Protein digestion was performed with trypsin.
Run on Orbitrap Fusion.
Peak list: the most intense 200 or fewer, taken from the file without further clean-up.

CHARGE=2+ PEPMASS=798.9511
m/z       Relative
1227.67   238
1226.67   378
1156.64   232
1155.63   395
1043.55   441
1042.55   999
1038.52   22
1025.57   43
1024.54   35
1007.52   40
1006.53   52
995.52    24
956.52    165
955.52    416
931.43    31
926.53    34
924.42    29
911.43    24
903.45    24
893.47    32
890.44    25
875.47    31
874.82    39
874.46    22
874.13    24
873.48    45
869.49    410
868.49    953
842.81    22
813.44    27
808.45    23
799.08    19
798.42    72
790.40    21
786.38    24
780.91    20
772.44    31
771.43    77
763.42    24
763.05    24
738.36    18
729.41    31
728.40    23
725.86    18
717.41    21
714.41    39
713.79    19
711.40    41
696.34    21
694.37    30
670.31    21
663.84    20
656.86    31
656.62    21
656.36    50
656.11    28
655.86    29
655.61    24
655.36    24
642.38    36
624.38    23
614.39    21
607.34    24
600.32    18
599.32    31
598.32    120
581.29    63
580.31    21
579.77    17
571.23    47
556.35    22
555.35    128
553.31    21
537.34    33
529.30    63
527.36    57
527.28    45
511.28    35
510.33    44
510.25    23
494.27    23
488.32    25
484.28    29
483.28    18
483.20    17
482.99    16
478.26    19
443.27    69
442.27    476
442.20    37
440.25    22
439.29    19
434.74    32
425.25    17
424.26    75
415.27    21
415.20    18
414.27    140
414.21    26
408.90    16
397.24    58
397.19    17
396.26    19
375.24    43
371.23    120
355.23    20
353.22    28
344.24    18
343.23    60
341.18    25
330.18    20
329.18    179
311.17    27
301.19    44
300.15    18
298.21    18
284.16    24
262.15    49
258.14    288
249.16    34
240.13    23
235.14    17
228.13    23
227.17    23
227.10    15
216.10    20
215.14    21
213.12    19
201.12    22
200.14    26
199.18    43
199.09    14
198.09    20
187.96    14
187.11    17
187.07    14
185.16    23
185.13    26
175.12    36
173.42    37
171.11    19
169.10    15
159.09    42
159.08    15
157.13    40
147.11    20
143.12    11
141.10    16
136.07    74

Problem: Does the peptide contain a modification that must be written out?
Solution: None.

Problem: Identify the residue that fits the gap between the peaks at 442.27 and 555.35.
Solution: Spacing 113.08 -> leucine or isoleucine (L/I), residue mass 113.08.

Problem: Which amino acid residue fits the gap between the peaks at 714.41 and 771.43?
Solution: The gap amounts to 57.02; the matching residue is glycine (G) at residue mass 57.02.

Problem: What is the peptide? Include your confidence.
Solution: SGLIAISSPGPEILSR (confident)

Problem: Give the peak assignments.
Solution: 143.12: internal GL-CO, 157.13: internal IA-CO, 171.11: internal GL, 175.12: y1, 185.13: internal IA, 199.18: internal LI-CO, 201.12: internal IS, 227.10: internal PE, 227.17: internal LI, 240.13: b3-H2O, 258.14: b3, 262.15: y2, 298.21: internal LIA, 343.23: a4, 353.22: b4-H2O, 355.23: internal GLIA, 371.23: b4, 375.24: y3, 414.27: a5, 424.26: b5-H2O, 425.25: b5-H2O 13C, 434.74: y8^2, 442.27: b5, 443.27: b5 13C, 478.26: y9^2, 488.32: y4, 527.36: a6, 537.34: b6-H2O, 555.35: b6, 556.35: b6 13C, 607.34: internal PGPEIL, 614.39: a7, 642.38: b7, 711.40: b8-H2O, 714.41: y6, 729.41: b8, 771.43: y7, 772.44: y7 13C, 808.45: b9-H2O, 868.49: y8, 869.49: y8 13C, 955.52: y9, 956.52: y9 13C, 1024.54: y10-H2O, 1042.55: y10, 1043.55: y10 13C, 1155.63: y11, 1156.64: y11 13C, 1226.67: y12, 1227.67: y12 13C

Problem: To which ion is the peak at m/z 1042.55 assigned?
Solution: Ion y10 is the peak at m/z 1042.55: the last 10 residues (SSPGPEILSR), charge 1+.

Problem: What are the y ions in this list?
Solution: y1, y2, y3, y4, y6, y7, y8, y9, y10, y11 and y12.

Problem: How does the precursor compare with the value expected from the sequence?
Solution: The error is -0.4 ppm relative to the theoretical m/z of 798.9514.